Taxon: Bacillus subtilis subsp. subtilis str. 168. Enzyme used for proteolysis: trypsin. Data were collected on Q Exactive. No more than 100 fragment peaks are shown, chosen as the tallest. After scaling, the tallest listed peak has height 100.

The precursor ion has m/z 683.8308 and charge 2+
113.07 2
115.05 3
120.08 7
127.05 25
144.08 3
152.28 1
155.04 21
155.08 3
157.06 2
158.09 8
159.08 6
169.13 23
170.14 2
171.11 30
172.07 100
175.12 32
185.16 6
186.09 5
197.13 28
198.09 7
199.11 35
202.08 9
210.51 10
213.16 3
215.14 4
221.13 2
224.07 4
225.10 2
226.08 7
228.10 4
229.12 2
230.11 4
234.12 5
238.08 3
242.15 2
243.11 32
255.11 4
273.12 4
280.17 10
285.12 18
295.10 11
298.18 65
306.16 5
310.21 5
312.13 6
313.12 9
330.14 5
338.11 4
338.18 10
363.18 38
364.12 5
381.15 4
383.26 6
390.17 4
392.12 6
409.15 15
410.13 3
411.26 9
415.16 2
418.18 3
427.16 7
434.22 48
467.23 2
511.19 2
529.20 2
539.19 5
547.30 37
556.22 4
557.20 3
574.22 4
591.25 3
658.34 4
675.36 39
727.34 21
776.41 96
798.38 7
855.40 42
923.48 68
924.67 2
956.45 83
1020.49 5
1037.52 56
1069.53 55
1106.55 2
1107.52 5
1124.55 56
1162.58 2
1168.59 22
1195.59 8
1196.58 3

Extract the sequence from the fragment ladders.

Precursor m/z = 683.8308, charge = 2+, neutral mass = 1365.647 Da.

y ladder from the C-terminus, baseline water + proton = 19.018:
y1 175.12: +156.10 = R
y2 306.16: +131.04 = M
y3 363.18: +57.02 = G
y4 434.22: +71.04 = A
y5 547.30: +113.08 = L/I
y6 675.36: +128.06 = Q
y7 776.41: +101.05 = T
y8 923.48: +147.07 = F
y9 1037.52: +114.04 = N
y10 1124.55: +87.03 = S
y11 1195.59: +71.04 = A
Gap between the last y ion and the whole peptide (MH+): 171.06 = a gap consistent with G + N

b series, reading in from the N-terminus, initial value a proton (1.007):
b2 172.07: +171.06 = a gap consistent with G + N
b3 243.11: +71.04 = A
b4 330.14: +87.03 = S
b6 591.25: +261.11 = a gap consistent with F + N

What the steps support is {171.06}ASNFTQLAGMR; they leave the rest open. Read L as L or I.

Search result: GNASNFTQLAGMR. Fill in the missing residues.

- GN: calculated 171.064, observed 171.06
Whole peptide: calculated 1365.646 Da, measured 1365.647.

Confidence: high, 99%
Fragment annotation:
b2 172.07
y7 776.41
y8 923.48
y9 1037.52
y10 1124.55
y4 434.22
y6 675.36
y3 363.18
y5 547.30
y1 175.12
b3 243.11
b2-NH3 155.04
y6++ 338.18
SN internal 202.08
b4-NH3 313.12
y11 1195.59
y1-NH3 158.09
b3-NH3 226.08
imm F 120.08
b5-NH3 427.16
AS internal 159.08
b4-H2O 312.13
y2 306.16
y10-NH3 1107.52
b4 330.14
NA internal 186.09
y9-NH3 1020.49
NAS internal 273.12
b6-NH3 574.22
NAS-H2O internal 255.11
y6-NH3 658.34
TQ internal 230.11
b6 591.25
a2 144.08
y10-H2O 1106.55
b3-H2O 225.10
QL internal 242.15